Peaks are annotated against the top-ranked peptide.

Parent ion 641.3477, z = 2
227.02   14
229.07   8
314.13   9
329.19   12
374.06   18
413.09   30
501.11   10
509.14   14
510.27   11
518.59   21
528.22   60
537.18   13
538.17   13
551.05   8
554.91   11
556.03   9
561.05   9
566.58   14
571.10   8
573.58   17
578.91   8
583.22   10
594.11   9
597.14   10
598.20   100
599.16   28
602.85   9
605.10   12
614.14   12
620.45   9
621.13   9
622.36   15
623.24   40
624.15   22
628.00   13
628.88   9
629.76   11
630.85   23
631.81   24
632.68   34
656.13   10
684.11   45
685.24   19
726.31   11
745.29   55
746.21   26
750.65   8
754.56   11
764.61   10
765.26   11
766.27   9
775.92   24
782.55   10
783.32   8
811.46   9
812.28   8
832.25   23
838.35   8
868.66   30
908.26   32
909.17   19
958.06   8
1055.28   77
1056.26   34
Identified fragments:
b2 227.02
b3 374.06
y5 501.11
a4 509.14
y9++ 528.22
b4 537.18
y6 598.20
y6 13C 599.16
b5 684.11
b5 13C 685.24
y7 745.29
y7 13C 746.21
y8 908.26
y8 13C 909.17
y9 1055.28
y9 13C 1056.26
Candidate sequences:
1. LLFYFPPAADK (prob. 99%)
Theoretical neutral mass: 1280.6805 Da
Intensity explained: 46%
Backbone bonds with an ion: 5 of 10
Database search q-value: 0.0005
Protein match: Diphosphomevalonate decarboxylase (KP509_03G050200, A0A8T2V3X2)
Observed mass: 1280.681 Da
Order not shown by the fragments: P7-K11

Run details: The sample under study is from Ceratopteris richardii. Experimental condition: run type: fraction series; material: frond extract; extract: native extract, size exclusion chromatography. The enzyme used for digestion was trypsin. The peptides were measured on Orbitrap Fusion. Fragment masses are of low resolution, good to about 0.5 m/z.